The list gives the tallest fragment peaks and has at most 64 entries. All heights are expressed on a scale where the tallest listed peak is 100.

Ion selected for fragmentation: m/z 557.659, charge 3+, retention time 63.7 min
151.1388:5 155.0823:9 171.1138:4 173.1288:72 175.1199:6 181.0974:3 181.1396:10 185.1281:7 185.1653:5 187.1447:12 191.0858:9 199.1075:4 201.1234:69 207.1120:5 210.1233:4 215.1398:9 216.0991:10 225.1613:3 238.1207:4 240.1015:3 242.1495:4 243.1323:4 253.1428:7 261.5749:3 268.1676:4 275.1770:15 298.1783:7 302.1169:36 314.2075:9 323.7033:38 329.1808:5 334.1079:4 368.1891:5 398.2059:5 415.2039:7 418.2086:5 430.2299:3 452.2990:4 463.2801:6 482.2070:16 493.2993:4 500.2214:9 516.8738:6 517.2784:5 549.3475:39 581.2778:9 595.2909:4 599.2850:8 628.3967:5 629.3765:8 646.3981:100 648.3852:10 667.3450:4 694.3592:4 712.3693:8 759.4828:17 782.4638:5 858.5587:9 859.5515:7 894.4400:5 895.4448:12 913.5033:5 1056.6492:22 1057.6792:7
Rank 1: TVIPGM[+15.9949]PTVIPPGLTR[+6.0201], strong, 95%; alternatively TVIP[+15.9949]GMPTVIPPGLTR[+6.0201], very weak, 5%
These differ only in where the modification sits.
Modified residues: oxidation on M6 and a heavy SILAC label on R16 | Bonds covered: 10 of 15 | Neutral mass: 1669.955 Da | Residues the ladder does not order: T1-V2, P4-M6, G13-T15
Peaks accounted for (top candidate): {"y1": 181.1396, "y4": 452.2990, "y5": 549.3475, "y5^2": 275.1770, "y6": 646.3981, "y6^2": 323.7033, "y7": 759.4828, "y8": 858.5587, "y10": 1056.6492, "b2": 201.1234, "b3": 314.2075, "b7": 712.3693, "y6-NH3": 629.3765, "b7-H2O": 694.3592, "a2": 173.1288, "internal PG": 155.0823, "internal GL": 171.1138, "internal PT-H2O": 181.0974, "internal LT-CO": 187.1447, "internal PT": 199.1075, "internal LT": 215.1398, "internal IPG": 268.1676, "internal PTV": 298.1783, "internal PGM[+15.9949]": 302.1169, "internal IPGM[+15.9949]": 415.2039, "internal PGM[+15.9949]PT": 500.2214, "internal PGM[+15.9949]PTV": 599.2850}

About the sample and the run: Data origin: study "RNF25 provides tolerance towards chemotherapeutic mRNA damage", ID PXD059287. Organism: Homo sapiens. Sample conditions: strain: HAP1; material: cells; dose: 5 µM; time: 4 hours; extract: diGly (ubiquitin remnant) peptide enrichment. The proteins were cleaved with trypsin. Acquired on Q Exactive Plus with HCD.